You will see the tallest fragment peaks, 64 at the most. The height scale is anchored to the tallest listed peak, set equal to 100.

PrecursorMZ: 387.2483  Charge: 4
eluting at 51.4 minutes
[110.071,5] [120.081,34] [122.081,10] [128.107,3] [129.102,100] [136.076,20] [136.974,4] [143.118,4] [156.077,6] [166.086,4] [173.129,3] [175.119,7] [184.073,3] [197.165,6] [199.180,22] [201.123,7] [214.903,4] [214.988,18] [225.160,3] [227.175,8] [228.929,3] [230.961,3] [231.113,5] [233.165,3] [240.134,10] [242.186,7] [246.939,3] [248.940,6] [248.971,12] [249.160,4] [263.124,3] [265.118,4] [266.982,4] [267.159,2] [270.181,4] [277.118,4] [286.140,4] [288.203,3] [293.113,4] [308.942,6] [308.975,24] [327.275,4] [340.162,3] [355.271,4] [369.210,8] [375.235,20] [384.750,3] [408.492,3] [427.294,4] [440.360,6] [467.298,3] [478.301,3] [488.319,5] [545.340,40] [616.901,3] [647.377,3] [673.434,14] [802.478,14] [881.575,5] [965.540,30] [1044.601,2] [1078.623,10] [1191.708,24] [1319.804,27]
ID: IIKLLYEKGISLR
Match confidence: firm
Calculated mass: 1544.9654 Da | Error: -0.8 ppm | Intensity explained: 45% | Species: Homo sapiens | Observed mass: 1544.964 Da
Ions assigned:
- imm Y, 136.076
- internal-IS-CO, 173.129
- y1, 175.119
- a2, 199.180
- internal-IS, 201.123
- b2, 227.175
- internal-IK, 242.186
- internal-YE-CO, 265.118
- y2, 288.203
- internal-YE, 293.113
- a3, 327.275
- b3, 355.271
- y3, 375.235
- y12³⁺, 478.301
- y4, 488.319
- y5, 545.340
- y6, 673.434
- y7, 802.478
- y8, 965.540
- y9, 1078.623
- y10, 1191.708
- y11, 1319.804

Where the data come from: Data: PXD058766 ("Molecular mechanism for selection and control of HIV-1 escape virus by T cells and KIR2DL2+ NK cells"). Species listed for the study: Homo sapiens and Human immunodeficiency virus 1. Experimental condition: strain: CD4.221-C*12:02; material: B lymphoblastoid cells; treatment: HIV-1 NL4-3 PolV472A infection; genotype: virus Pol V472A mutant; time: 3 days post infection; extract: HLA class I peptides (W6/32 immunoprecipitation); fraction: odd fraction pool. Peptides analyzed as is, no protease digest. The data come from Q Exactive HF.